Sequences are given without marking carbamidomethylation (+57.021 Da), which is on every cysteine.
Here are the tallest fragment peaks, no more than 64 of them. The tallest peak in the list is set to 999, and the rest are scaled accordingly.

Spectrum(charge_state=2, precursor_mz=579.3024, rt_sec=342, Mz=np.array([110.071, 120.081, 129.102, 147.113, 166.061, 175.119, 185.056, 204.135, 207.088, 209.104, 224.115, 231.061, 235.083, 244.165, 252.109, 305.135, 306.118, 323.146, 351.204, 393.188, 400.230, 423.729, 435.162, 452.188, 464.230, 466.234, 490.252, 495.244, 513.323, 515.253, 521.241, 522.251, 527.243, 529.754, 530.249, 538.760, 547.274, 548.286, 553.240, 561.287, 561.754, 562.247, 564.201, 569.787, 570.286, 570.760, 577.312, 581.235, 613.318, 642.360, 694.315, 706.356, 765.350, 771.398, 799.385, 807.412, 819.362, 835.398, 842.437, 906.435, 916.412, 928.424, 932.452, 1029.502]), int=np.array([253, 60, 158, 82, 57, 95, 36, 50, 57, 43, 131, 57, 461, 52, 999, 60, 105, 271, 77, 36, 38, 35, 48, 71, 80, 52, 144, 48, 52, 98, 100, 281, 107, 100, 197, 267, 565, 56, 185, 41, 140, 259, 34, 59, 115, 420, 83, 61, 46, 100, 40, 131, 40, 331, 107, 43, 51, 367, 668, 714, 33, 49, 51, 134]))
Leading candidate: KPLESHN[Deamidated]FGK
Reliability: probable, 90%
Modified residues: deamidation on N7
Calculated mass: 1156.5877 Da
Explained intensity: 11%
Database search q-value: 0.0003
Precursor neutral mass: 1156.590 Da
Fragment matches: [(110.071, "immonium H"), (120.081, "immonium F"), (129.102, "y1-H2O"), (147.113, "y1"), (204.135, "y2"), (351.204, "y3"), (466.234, "y4"), (515.253, "y9^2"), (807.412, "b7"), (819.362, "y7"), (932.452, "y8"), (1029.502, "y9")]

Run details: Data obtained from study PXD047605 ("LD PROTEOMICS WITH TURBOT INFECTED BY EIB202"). The sample was taken from Scophthalmus maximus. Experimental condition: material: liver lipid droplets; time: 48 hours post-injection; treatment: PBS injection (control). Cleaved with trypsin. Instrument = Q Exactive HF; fragmentation = HCD.